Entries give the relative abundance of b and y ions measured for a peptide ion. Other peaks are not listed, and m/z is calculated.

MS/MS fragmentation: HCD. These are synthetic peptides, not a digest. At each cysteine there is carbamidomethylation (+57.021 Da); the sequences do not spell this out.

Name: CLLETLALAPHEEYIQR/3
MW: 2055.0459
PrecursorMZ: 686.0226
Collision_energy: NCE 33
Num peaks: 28
175.119 17 y1
274.122 84 b2
303.178 6 y2
387.206 36 b3
416.262 3 y3
487.738 38 y7²⁺
516.249 5 b4
536.265 66 y8²⁺
571.783 18 y9²⁺
579.325 10 y4
617.296 2 b5
628.325 8 y10²⁺
663.844 17 y11²⁺
708.367 11 y5
720.386 24 y12²⁺
730.380 1 b6
770.910 10 y13²⁺
801.417 1 b7
835.431 11 y14²⁺
837.410 18 y6
891.973 7 y15²⁺
914.502 1 b8
974.469 13 y7
1071.522 100 y8
1142.559 35 y9
1255.643 16 y10
1326.680 11 y11
1439.764 2 y12

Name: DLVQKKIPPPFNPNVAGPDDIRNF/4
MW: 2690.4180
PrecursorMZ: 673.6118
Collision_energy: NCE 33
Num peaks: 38
166.086 10 y1
229.118 31 b2
280.129 3 y2
328.187 17 b3
413.263 6 b7²⁺
436.230 17 y3
438.714 82 y7²⁺
456.245 9 b4
459.934 5 b12³⁺
461.790 5 b8²⁺
467.225 27 y8²⁺
502.743 4 y9²⁺
510.316 10 b9²⁺
530.300 2 b14³⁺
549.314 62 y4
552.278 1 y10²⁺
558.842 5 b10²⁺
563.323 3 b15³⁺
584.340 3 b5
609.299 1 y11²⁺
632.377 22 b11²⁺
664.341 29 y5
689.398 100 b12²⁺
712.435 8 b6
737.924 6 b13²⁺
779.368 32 y6
794.946 54 b14²⁺
825.519 24 b7
844.480 10 b15²⁺
876.421 35 y7
879.999 3 b16²⁺
885.434 2 y16²⁺
908.509 3 b17²⁺
922.572 5 b8
933.442 61 y8
1004.480 33 y9
1103.548 4 y10
1263.746 2 b11

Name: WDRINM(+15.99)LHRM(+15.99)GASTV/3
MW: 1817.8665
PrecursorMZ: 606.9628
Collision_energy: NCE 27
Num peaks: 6
118.086 50 y1
219.134 75 y2
737.361 25 y7
757.361 100 b12²⁺
800.877 75 b13²⁺
851.401 100 b14²⁺

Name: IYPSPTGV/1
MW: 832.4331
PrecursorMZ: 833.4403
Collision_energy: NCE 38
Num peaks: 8
118.086 2 y1
175.108 6 y2
276.155 25 y3
277.155 9 b2
373.208 100 y4
460.240 19 y5
557.293 14 y6
720.356 4 y7

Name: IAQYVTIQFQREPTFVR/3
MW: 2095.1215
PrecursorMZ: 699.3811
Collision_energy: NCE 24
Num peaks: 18
175.119 2 y1
185.128 17 b2
313.187 27 b3
452.754 2 y7²⁺
476.250 9 b4
516.783 3 y8²⁺
575.319 6 b5
590.317 8 y9²⁺
619.356 4 y5
654.346 19 y10²⁺
676.366 2 b6
710.888 18 y11²⁺
739.394 1 b12²⁺
761.412 76 y12²⁺
810.946 71 y13²⁺
892.478 100 y14²⁺
956.507 48 y15²⁺
992.026 32 y16²⁺

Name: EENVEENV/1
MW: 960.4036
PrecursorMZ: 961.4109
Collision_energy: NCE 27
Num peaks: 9
232.129 16 y2
259.092 38 b2
361.172 11 y3
373.135 100 b3
472.204 92 b4
490.214 10 y4
601.246 39 b5
730.289 29 b6
844.332 10 b7

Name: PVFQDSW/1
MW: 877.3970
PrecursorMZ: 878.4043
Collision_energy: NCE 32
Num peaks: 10
197.128 100 b2
205.097 27 y1
292.129 18 y2
344.197 58 b3
407.156 10 y3
472.255 26 b4
535.215 11 y4
587.282 51 b5
674.314 17 b6
682.283 14 y5

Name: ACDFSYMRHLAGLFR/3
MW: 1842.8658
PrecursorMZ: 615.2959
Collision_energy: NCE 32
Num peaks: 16
175.119 8 y1
232.075 16 b2
347.102 12 b3
407.240 1 y7²⁺
485.291 5 y8²⁺
492.293 7 y4
550.811 7 y9²⁺
563.330 18 y5
584.737 3 b9²⁺
632.343 16 y10²⁺
641.279 2 b10²⁺
675.859 44 y11²⁺
749.393 57 y12²⁺
806.906 100 y13²⁺
813.473 6 y7
886.922 14 y14²⁺

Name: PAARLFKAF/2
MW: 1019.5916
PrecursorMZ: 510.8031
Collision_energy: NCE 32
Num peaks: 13
166.086 63 y1
169.097 10 b2
237.123 28 y2
365.218 6 y3
392.745 43 b7²⁺
396.235 7 b4
428.264 100 b8²⁺
509.319 11 b5
656.388 24 b6
784.483 46 b7
852.509 17 y7
855.520 11 b8
923.546 25 y8

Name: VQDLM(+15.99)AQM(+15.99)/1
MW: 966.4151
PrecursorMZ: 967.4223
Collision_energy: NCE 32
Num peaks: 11
166.053 28 y1
228.134 29 b2
294.112 44 y2
343.161 100 b3
365.149 33 y3
456.245 40 b4
512.184 39 y4
603.281 34 b5
625.268 5 y5
674.318 25 b6
802.376 10 b7